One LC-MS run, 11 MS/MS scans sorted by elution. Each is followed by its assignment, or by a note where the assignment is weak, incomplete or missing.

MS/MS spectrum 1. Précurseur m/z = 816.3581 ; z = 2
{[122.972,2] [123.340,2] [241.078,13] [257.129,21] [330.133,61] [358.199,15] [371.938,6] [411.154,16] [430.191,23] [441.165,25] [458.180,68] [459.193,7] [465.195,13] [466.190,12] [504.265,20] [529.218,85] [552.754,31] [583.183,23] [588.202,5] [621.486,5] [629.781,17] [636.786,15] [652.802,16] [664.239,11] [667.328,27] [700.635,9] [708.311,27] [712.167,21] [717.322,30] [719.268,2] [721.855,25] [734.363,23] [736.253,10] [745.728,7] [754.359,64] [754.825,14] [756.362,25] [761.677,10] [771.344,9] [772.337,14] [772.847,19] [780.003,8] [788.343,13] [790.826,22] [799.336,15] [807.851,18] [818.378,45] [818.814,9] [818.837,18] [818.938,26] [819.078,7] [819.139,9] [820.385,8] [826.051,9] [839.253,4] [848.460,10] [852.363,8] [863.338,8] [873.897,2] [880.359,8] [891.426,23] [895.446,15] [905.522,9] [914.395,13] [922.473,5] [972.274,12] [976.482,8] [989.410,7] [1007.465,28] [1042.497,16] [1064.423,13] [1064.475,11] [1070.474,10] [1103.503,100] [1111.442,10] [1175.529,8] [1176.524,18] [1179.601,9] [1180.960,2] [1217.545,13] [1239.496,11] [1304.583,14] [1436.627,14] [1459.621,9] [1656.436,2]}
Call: AQEEAPDHSYESLR
Confidence in the match: 40%
Ion assignments:
504.265  y4
667.328  y5
754.359  y6
891.426  y7
1103.503  y9
458.180  b4
529.218  b5
358.199  y3-NH3
989.410  y8-NH3
708.311  y12-NH3^2+
772.337  y13-NH3^2+
441.165  b4-NH3
1239.496  b11-H2O
664.239  b12-NH3^2+
807.851  precursor-NH3^2+

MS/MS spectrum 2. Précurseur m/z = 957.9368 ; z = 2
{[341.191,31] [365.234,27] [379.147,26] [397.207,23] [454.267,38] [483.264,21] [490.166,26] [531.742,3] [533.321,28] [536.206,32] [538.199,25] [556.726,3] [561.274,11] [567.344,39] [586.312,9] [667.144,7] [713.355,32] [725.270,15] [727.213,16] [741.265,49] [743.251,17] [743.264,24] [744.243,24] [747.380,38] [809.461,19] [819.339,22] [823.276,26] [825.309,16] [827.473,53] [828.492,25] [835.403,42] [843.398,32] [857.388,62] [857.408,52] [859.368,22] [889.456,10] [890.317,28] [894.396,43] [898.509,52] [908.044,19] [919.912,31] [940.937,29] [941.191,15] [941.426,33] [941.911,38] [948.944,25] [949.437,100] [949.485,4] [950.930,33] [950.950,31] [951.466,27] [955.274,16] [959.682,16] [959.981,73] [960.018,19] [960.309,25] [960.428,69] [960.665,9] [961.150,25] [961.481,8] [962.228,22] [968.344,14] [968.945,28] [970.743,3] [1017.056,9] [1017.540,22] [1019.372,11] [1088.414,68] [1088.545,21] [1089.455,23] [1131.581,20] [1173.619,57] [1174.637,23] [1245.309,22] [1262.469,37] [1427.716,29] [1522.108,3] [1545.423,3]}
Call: SNC(+57.02)QHDFQAPYLLHGK
Confidence in the match: 50%
Ion assignments:
341.191  y3
454.267  y4
827.473  y7
898.509  y8
1173.619  y10
713.355  y12^2+
857.408  y14^2+
490.166  b4
1088.414  b9
948.944  precursor-H2O^2+
949.437  precursor-NH3^2+

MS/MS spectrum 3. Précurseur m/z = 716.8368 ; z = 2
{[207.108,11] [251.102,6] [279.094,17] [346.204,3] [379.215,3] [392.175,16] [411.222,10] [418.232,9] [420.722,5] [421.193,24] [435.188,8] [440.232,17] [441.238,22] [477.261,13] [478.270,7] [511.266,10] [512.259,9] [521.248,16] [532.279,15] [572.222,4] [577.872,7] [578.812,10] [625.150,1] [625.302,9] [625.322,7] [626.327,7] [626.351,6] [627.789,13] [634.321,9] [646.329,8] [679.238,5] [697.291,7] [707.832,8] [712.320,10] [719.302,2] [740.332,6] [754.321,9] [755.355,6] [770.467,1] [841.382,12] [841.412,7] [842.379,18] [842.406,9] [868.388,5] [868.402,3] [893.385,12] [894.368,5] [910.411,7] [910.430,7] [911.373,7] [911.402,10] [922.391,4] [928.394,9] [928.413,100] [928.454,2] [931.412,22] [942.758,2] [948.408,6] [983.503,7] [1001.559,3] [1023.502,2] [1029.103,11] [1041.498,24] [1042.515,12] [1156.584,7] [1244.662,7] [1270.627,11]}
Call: YDILSSENAHQR
Confidence in the match: 99%
Bond coverage: 7 of 11
Residues whose order the peaks leave open: Y1-D2, S6-E7, H10-R12
Ion assignments:
440.232  y3
511.266  y4
625.302  y5
841.382  y7
421.193  y7^2+
928.413  y8
1041.498  y9
521.248  y9^2+
279.094  b2
392.175  b3
922.391  b8
910.411  y8-H2O
911.373  y8-NH3
251.102  a2
707.832  precursor-H2O^2+

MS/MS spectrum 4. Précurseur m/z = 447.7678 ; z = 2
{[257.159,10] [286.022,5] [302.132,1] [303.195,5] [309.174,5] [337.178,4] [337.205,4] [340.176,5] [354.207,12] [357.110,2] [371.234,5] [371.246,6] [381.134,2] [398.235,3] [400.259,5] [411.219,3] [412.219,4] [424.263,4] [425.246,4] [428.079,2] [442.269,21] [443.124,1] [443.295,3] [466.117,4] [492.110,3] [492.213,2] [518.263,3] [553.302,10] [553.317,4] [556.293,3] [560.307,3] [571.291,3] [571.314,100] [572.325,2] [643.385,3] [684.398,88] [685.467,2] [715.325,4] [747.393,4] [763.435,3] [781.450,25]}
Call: LPIEAPVR
Confidence in the match: 99%
Bond coverage: 5 of 7
Residues whose order the peaks leave open: P6-R8
Ion assignments:
371.234  y3
442.269  y4
571.314  y5
684.398  y6
781.450  y7
257.159  y2-NH3
354.207  y3-NH3
424.263  y4-H2O
425.246  y4-NH3
553.302  y5-H2O
763.435  y7-H2O
411.219  PIEA internal

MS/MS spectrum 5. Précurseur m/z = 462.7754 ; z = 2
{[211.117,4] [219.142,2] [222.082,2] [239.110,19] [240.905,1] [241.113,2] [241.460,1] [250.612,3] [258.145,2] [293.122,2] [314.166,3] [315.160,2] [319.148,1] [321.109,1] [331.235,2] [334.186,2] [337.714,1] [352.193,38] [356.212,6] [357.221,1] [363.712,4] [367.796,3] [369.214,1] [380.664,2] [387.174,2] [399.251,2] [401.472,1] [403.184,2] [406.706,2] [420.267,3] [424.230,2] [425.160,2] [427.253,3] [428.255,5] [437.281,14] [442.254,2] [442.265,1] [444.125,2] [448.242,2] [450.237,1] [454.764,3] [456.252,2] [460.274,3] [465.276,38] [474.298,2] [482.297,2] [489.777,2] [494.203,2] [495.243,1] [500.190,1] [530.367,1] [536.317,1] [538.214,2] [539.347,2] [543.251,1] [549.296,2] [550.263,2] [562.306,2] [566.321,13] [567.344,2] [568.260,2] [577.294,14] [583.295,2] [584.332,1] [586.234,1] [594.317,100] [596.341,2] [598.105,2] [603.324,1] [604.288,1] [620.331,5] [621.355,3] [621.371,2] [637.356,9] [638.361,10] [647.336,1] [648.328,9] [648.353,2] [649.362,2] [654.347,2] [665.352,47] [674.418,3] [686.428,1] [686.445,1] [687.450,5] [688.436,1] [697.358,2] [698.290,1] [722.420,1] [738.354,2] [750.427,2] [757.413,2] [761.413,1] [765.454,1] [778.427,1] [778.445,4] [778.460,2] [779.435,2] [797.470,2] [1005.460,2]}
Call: HITLALEK
Confidence in the match: 85%
Bond coverage: 5 of 7
Residues whose order the peaks leave open: H1-I2, L6-E7
Ion assignments:
460.274  y4
674.418  y6
337.714  y6^2+
352.193  b3
465.276  b4
536.317  b5
778.445  b7
258.145  y2-H2O
442.265  y4-H2O
334.186  b3-H2O

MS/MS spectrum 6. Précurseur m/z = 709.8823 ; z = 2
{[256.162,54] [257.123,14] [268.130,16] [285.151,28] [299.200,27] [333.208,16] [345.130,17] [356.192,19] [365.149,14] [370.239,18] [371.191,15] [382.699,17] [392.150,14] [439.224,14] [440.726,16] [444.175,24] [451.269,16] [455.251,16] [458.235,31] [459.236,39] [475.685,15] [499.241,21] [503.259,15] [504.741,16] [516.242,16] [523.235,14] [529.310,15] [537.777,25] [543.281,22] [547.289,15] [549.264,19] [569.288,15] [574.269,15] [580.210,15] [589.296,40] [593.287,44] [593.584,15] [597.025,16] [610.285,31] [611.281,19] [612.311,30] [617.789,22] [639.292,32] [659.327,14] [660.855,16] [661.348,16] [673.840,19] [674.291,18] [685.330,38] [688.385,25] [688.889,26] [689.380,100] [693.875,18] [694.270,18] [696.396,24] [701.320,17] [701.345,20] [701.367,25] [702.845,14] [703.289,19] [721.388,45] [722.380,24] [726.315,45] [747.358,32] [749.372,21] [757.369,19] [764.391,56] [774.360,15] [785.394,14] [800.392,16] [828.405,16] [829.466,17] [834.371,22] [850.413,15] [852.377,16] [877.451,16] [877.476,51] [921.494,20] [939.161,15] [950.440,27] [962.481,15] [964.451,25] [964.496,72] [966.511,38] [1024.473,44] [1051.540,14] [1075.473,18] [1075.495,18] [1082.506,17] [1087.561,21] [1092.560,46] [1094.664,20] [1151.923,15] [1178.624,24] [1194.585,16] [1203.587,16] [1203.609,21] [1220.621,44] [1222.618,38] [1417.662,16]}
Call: VVGAQSLK(+43.01)EMVSK
Confidence in the match: 90%
Bond coverage: 8 of 12
Residues whose order the peaks leave open: E9-M10, V11-K13
Ion assignments:
333.208  y3
593.287  y5
764.391  y6
382.699  y6^2+
877.476  y7
964.496  y8
1092.560  y9
1220.621  y11
256.162  b3
455.251  b5
747.358  y6-NH3
537.777  y9-H2O^2+
1203.609  y11-NH3
701.367  precursor-NH3^2+
257.123  GAQ internal
356.192  VGAQ internal

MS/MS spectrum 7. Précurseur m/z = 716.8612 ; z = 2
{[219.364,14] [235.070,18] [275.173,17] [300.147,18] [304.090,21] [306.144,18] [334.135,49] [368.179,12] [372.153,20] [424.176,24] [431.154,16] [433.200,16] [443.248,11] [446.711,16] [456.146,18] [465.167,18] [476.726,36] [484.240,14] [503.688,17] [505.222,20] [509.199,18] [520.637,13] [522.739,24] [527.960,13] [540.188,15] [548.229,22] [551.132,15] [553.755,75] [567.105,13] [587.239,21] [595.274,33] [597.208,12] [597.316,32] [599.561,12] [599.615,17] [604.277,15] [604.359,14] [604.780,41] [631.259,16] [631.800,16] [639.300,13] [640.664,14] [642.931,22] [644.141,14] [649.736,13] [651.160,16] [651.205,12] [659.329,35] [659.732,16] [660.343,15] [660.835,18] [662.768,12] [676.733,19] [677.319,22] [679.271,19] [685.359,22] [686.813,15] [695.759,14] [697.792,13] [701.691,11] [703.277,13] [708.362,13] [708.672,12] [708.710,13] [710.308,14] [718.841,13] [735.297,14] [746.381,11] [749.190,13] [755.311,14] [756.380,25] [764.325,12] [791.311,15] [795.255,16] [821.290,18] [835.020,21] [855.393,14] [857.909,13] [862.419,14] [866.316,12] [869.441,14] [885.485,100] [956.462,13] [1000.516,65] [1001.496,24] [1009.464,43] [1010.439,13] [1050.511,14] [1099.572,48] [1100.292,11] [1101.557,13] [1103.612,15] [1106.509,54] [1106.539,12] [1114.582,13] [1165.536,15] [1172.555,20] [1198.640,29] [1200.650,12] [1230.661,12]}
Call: SM(+15.99)VVDPWGTVVAR
Confidence in the match: 60%
Ion assignments:
885.485  y8
443.248  y8^2+
1000.516  y9
1099.572  y10
1198.640  y11
235.070  b2
334.135  b3
433.200  b4
548.229  b5
306.144  a3

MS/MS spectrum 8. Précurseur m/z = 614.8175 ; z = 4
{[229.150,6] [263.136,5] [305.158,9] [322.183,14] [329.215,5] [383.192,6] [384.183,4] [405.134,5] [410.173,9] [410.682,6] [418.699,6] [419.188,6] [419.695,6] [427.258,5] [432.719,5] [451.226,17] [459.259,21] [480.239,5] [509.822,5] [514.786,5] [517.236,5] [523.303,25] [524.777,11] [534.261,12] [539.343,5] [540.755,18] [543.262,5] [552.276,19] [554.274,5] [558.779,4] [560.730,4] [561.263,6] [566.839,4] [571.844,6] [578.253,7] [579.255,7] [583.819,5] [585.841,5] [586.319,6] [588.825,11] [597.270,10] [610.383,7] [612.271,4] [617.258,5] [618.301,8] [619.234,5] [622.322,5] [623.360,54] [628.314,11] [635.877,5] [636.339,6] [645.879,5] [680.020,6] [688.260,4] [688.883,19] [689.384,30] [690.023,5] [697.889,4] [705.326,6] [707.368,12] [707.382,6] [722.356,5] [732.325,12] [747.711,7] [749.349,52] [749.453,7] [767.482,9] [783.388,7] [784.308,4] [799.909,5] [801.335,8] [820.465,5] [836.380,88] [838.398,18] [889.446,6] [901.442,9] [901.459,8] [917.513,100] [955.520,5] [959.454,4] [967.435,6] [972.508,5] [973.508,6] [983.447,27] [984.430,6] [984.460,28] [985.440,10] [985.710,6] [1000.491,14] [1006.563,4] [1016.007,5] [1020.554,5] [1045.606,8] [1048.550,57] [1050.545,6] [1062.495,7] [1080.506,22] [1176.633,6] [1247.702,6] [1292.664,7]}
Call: SLKPLARPPGLDMPFSNTT(-18.01)EFR
Confidence in the match: 55%
Lower-ranked matches: SLKPLARPPGLDMPFSNT(-18.01)TEFR (prob. 30%)
Localization is not certain.
Ion assignments for the first candidate:
322.183  y2
451.226  y3
534.261  y4
749.349  y6
836.380  y7
418.699  y7^2+
983.447  y8
1080.506  y9
540.755  y9^2+
959.454  y17^2+
1016.007  y18^2+
329.215  b3
539.343  b5
610.383  b6
623.360  b12^2+
688.883  b13^2+
305.158  y2-NH3
517.236  y4-NH3
732.325  y6-NH3
410.173  y7-NH3^2+
1062.495  y9-H2O
597.270  y10-H2O^2+
749.453  b7-NH3
480.239  PPGLD internal
689.384  b13^2+ iso1

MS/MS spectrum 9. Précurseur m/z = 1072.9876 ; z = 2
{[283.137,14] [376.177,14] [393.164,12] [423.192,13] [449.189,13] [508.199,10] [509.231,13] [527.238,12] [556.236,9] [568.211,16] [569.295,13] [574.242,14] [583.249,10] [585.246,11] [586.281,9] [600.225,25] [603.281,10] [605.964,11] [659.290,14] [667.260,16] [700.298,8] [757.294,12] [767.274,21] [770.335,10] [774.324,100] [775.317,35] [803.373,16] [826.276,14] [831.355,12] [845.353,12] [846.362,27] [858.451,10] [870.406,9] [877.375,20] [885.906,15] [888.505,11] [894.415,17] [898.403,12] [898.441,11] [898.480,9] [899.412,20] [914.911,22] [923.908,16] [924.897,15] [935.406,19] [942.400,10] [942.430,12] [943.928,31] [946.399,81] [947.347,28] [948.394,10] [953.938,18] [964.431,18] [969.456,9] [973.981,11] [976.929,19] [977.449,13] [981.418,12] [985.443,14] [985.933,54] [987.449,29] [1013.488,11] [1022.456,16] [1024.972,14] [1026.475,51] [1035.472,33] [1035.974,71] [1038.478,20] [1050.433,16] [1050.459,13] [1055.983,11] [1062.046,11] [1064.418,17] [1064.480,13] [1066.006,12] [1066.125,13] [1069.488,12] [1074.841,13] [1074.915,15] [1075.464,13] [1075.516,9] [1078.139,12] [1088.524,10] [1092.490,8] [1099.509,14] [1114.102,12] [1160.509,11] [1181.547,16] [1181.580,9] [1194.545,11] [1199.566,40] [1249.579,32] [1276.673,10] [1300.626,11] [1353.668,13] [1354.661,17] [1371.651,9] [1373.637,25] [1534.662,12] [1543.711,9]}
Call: ALNPSHFMSTITAN(+0.98)GPENSVG
Confidence in the match: 98%
Bond coverage: 12 of 20
Residues whose order the peaks leave open: A1-N3, P4-M8, T10-I11, P16-E17
Ion assignments:
376.177  y4
659.290  y7
774.324  y8
845.353  y9
946.399  y10
1160.509  y12
923.908  y18^2+
898.403  b8
985.443  b9
1199.566  b11
1300.626  b12
1371.651  b13
1543.711  b15
942.430  b18^2+
985.933  b19^2+
1035.472  b20^2+
585.246  y6-NH3
757.294  y8-NH3
914.911  y18-H2O^2+
603.281  b6-NH3
1181.580  b11-H2O
1353.668  b13-H2O
976.929  b19-H2O^2+
1026.475  b20-H2O^2+
1064.480  precursor-NH3^2+
527.238  PENSV internal
1035.974  b20^2+ iso1
1354.661  b13-H2O iso1

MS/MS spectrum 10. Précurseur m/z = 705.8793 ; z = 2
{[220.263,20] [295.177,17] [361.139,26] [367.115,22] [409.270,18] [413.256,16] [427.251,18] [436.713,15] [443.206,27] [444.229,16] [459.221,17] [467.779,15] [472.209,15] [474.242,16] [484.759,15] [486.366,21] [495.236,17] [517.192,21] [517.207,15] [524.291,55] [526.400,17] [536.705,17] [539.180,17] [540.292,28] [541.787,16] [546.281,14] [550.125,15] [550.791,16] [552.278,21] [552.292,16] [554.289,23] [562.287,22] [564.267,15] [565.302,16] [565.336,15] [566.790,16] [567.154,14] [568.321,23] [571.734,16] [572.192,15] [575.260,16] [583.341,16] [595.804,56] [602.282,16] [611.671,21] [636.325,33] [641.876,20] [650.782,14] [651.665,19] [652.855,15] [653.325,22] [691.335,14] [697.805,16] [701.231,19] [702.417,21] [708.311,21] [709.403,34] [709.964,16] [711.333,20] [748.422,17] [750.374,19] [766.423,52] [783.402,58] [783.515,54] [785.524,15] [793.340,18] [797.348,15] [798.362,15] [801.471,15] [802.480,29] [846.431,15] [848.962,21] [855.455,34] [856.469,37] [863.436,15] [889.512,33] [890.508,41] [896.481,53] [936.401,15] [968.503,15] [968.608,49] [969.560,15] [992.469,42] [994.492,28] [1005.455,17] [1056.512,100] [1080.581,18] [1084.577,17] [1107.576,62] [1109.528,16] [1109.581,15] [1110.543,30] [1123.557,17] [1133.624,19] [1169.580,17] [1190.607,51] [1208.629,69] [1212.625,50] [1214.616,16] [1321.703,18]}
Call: VVEDLPHGFLTLA
Confidence in the match: 99%
Bond coverage: 7 of 12
Residues whose order the peaks leave open: E3-D4, P6-F9
Ion assignments:
855.455  y8
1212.625  y11
443.206  b4
994.492  b9
1107.576  b10
554.289  b10^2+
1208.629  b11
1321.703  b12
1190.607  b11-H2O
595.804  b11-H2O^2+

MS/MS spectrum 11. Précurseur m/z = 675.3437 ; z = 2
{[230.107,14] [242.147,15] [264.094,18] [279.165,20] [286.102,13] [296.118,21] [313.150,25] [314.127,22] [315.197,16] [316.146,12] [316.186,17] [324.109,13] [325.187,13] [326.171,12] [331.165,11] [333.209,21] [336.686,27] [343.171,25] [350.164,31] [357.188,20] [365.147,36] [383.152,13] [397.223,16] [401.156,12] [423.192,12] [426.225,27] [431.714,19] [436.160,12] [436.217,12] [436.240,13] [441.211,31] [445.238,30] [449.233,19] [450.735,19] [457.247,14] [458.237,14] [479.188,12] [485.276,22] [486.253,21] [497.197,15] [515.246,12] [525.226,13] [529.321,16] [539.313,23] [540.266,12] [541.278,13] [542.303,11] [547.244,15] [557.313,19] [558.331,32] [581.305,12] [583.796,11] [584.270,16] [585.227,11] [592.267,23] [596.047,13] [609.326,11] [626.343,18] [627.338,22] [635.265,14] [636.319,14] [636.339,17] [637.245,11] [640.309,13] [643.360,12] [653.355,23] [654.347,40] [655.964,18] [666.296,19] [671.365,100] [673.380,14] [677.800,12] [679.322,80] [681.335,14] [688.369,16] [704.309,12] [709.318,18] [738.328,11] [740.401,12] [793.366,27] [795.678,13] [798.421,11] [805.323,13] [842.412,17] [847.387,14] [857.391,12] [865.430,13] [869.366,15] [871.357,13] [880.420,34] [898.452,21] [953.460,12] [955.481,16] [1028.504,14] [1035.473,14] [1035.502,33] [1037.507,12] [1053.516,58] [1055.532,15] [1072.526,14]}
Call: TLTQLNPESSLF
Confidence in the match: 75%
Ion assignments:
279.165  y2
679.322  y6
793.366  y7
316.186  b3
671.365  b6
426.225  b4-H2O
539.313  b5-H2O
653.355  b6-H2O
654.347  b6-NH3
1053.516  b10-H2O

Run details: The protein sample was treated with trypsin for digestion. The peptides were measured on timsTOF Pro.